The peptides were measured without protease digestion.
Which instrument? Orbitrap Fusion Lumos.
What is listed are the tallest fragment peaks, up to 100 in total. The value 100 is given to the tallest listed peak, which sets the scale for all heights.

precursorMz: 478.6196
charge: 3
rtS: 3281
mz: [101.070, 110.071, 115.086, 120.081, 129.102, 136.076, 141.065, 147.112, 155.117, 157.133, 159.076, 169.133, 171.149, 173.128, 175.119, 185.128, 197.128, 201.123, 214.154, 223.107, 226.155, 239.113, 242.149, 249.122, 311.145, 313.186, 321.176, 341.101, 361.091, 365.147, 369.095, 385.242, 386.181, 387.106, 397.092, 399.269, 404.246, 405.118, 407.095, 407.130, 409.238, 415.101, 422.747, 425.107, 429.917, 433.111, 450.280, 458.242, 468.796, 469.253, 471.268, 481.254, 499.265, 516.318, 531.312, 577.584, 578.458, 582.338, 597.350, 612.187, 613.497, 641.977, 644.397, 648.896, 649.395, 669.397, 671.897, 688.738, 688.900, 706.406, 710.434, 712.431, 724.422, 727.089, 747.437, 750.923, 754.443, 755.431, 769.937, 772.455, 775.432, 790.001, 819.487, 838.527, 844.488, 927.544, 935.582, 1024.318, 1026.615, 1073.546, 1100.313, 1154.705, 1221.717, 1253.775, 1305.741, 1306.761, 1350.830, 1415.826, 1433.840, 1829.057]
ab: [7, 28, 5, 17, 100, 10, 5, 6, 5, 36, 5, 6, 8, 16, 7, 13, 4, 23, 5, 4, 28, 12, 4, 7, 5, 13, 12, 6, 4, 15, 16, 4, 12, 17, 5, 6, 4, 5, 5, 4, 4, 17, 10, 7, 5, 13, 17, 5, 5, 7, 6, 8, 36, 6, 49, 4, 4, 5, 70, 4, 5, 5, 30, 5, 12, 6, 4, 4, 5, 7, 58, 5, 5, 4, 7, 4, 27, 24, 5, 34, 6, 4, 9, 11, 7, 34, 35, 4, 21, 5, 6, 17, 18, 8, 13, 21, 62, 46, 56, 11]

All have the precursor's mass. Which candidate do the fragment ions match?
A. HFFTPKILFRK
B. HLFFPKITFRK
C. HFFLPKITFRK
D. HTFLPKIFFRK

D
Matches (b and y ions) = 3 for A, 3 for B, 3 for C and 10 for D.

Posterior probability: 99%
Explained peaks: H immonium = 110.071, F immonium = 120.081, y1-H2O = 129.102, y1 = 147.112, b2 = 239.113, b3 = 386.181, y3 = 450.280, a4 = 471.268, b4-H2O = 481.254, b4 = 499.265, y8-NH3^2 = 516.318, y4 = 597.350, y10^2 = 648.896, b6-H2O = 706.406, y5 = 710.434, b7-H2O = 819.487, y6 = 838.527, y7 = 935.582, precursor = 1433.840